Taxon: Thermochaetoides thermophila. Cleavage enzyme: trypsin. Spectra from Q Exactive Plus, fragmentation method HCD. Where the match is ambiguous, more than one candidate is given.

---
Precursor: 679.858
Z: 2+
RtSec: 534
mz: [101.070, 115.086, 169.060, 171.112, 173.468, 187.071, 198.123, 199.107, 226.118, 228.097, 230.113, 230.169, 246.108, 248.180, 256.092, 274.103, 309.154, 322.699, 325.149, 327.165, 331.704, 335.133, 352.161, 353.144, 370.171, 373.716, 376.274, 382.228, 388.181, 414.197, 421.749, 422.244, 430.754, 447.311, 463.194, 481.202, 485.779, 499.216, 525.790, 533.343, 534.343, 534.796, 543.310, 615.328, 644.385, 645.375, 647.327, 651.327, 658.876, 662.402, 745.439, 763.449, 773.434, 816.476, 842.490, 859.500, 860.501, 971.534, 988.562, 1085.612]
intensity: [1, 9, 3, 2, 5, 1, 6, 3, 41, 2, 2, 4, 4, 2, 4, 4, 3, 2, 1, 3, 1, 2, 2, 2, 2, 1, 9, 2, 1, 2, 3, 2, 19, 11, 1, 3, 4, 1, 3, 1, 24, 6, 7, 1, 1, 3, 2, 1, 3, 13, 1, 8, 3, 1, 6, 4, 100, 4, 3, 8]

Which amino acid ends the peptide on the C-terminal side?
Lysine (K).

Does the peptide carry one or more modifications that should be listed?
Yes, it bears acetylation on the N-terminus and a TMT 6/10/11-plex tag on K11.

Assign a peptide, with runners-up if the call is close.
1. (+42.01)-SGSPQPTQSAK(+229.16), confident

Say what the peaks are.
376.274,y1
447.311,y2
534.343,y3
662.402,y4
763.449,y5
382.228,y5++
860.501,y6
430.754,y6++
988.562,y7
1085.612,y8
543.310,y8++
187.071,b2
274.103,b3
499.216,b5
644.385,y4-H2O
645.375,y4-NH3
745.439,y5-H2O
373.716,y5-NH3++
842.490,y6-H2O
421.749,y6-H2O++
422.244,y6-NH3++
971.534,y7-NH3
485.779,y7-H2O++
534.796,y8-NH3++
169.060,b2-H2O
256.092,b3-H2O
353.144,b4-H2O
481.202,b5-H2O
246.108,a3
171.112,int(PT-CO)
198.123,int(PQ-CO)
199.107,int(PT)
226.118,int(PQ)
230.113,int(TQ)
309.154,int(QPT-H2O)
327.165,int(QPT)
370.171,int(GSPQ)
388.181,int(TQSA)
414.197,int(PTQS)
101.070,imm(Q)
230.169,intact tag

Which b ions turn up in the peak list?
b2, b3 and b5.

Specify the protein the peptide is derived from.
Putative pab1-binding protein (CTHT_0061050, G0SF74, Chaetomium thermophilum), residues 2 to 12.